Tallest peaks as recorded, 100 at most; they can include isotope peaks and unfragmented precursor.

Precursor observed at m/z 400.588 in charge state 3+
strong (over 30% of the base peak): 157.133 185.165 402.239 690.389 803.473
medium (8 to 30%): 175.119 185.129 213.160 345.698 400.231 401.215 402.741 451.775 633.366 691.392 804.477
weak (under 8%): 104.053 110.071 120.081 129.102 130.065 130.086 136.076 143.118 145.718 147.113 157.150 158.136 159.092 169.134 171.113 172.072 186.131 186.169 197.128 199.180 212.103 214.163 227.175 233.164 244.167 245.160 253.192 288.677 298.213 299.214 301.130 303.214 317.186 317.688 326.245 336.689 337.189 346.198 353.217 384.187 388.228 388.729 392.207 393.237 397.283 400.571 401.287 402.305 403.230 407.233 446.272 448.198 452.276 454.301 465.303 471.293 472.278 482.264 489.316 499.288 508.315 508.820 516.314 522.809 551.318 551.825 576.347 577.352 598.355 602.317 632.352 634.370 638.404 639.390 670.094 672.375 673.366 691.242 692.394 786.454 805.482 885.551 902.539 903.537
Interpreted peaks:
143.118 int IG-CO
157.133 a2
158.136 a2 iso1
171.113 int IG
175.119 y1
185.129 b2
185.165 int IV-CO
186.131 b2 iso1
186.169 int IV-CO iso1
199.180 int LI-CO
213.160 int IV
214.163 int IV iso1
227.175 int LI
245.160 y4++
288.677 y5++
298.213 b3
299.214 b3 iso1
303.214 y2
317.186 y6++
317.688 y6++ iso1
326.245 int LIV
336.689 y7-H2O++
337.189 y7-H2O++ iso1
345.698 y7++
346.198 y7++ iso1
393.237 y8-H2O++
397.283 b4
402.239 y8++
402.741 y8++ iso1
451.775 y9++
452.276 y9++ iso1
489.316 y4
508.315 y10++
508.820 y10++ iso1
576.347 y5
577.352 y5 iso1
633.366 y6
634.370 y6 iso1
672.375 y7-H2O
673.366 y7-NH3
690.389 y7
691.392 y7 iso1
692.394 y7 iso2
786.454 y8-NH3
803.473 y8
804.477 y8 iso1
805.482 y8 iso2
902.539 y9
903.537 y9 iso1
Top hit: ALIVIGGSSVKR (99%)
Mods: none; Formula: C53H98N16O15; Share of listed intensity explained: 80%; Bond coverage: 9 of 11; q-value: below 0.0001; Taxon: Akkermansia muciniphila; Order taken from the database: A1-L2, S9-V10

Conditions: Organism of origin: Akkermansia muciniphila ATCC BAA-835. Recorded for this sample: strain: MucT (ATCC BAA-835); material: cells; medium: basal medium; treatment: vehicle control; time: 12 h. The protease here was trypsin. Fragmentation: HCD; instrument: Orbitrap Exploris 480.